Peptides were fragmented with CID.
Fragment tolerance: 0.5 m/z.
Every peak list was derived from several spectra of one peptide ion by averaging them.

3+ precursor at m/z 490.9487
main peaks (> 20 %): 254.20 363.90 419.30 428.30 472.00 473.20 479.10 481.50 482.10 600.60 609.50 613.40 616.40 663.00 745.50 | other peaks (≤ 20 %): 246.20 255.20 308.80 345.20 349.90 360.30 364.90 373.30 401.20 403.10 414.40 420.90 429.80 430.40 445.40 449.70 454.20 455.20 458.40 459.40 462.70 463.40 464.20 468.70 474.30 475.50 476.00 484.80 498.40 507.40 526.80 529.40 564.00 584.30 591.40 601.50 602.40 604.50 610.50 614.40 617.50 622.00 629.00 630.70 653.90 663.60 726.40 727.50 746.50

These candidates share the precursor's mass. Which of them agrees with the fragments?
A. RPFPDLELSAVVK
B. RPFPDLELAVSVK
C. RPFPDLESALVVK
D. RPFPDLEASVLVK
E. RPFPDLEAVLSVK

Choice C (RPFPDLESALVVK). Matched b and y ions by option: 18 for A, 16 for B, 21 for C, 18 for D and 16 for E.

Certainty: confident, 99%
Annotation: 246.20 -> y2, 345.20 -> y3, 458.40 -> y4, 529.40 -> y5, 616.40 -> y6, 308.80 -> y6^2+, 745.50 -> y7, 429.80 -> y8^2+, 609.50 -> y11^2+, 254.20 -> b2, 401.20 -> b3, 726.40 -> b6, 363.90 -> b6^2+, 428.30 -> b7^2+, 472.00 -> b8^2+, 507.40 -> b9^2+, 564.00 -> b10^2+, 663.00 -> b12^2+, 420.90 -> y8-H2O^2+, 419.30 -> b7-H2O^2+, 373.30 -> a3 or y7^2+, 498.40 -> b4 or b9-H2O^2+, 613.40 -> b11^2+ or b5, 459.40 -> y4 iso1, 617.50 -> y6 iso1, 746.50 -> y7 iso1